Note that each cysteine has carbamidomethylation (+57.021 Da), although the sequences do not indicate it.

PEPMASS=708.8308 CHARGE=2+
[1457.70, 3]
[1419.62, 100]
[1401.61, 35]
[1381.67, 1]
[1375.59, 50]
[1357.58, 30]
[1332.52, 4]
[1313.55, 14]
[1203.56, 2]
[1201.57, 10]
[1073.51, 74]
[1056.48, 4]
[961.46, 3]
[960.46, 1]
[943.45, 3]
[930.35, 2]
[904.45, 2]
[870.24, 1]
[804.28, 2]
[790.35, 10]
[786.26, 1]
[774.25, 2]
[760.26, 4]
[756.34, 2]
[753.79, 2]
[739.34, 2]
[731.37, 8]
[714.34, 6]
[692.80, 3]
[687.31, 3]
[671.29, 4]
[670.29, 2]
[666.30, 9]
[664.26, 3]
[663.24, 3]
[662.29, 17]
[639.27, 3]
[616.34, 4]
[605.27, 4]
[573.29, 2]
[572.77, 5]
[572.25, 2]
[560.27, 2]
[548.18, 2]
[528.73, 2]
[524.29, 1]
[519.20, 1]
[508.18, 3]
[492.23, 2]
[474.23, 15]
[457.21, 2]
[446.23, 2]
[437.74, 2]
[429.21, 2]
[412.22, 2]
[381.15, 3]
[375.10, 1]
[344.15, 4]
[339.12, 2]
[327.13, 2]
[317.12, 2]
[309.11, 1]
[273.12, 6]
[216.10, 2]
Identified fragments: b3 at 216.10, b4 at 273.12, y3-NH3 at 344.15, a6 at 429.21, b6 at 457.21, y4 at 474.23, y11(2+) at 572.77, y5 at 605.27, y6 at 662.29, y7 at 790.35, y9 at 960.46, b12 at 1056.48, y12 at 1201.57
Top hit: GASGSPGLQGMP[+15.9949]GER [fair]

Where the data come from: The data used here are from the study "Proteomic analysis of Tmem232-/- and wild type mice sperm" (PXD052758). The material is from Mus musculus. Recorded for this sample: material: sperm from caudal epididymis; time: 8 weeks old; multiplexed genotypes: Tmem232 knockout and wild type. The digesting enzyme was trypsin. Note that the instrument was timsTOF Pro. These are deconvoluted peaks, so an ion of higher charge, the precursor included, can appear at its 1+ m/z.